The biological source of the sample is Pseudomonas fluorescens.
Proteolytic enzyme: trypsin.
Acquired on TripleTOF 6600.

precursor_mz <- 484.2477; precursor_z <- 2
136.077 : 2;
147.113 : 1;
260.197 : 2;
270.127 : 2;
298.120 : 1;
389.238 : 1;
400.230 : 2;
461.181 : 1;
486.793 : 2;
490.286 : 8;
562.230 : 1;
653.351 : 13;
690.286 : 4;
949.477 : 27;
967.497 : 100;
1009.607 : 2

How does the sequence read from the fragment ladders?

The uncharged mass of the precursor at m/z 484.2477 (2+) is 966.481 Da.

Series: y; read from: C-terminus; start: water plus a proton (19.018):
y1 147.113: +128.095 = K
y2 260.197: +113.084 = L/I
y3 389.238: +129.041 = E
y4 490.286: +101.048 = T
y5 653.351: +163.065 = Y
Mass difference, last y ion to MH+: 314.14 = a gap, perhaps Q + W

Putting the steps together: <314.14>YTELK. This is not a full sequence. Any L could be I.

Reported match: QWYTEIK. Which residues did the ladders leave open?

QW accounts for the 314.14 gap (calc. 314.138).
Its calculated mass is 966.481 Da, and the precursor gives 966.481.

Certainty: confident
Ions assigned:
  147.113 y1
  260.197 y2
  389.238 y3
  490.286 y4
  653.351 y5
  298.120 b2-NH3
  461.181 b3-NH3
  562.230 b4-NH3
  690.286 b5-H2O
  136.077 imm. Y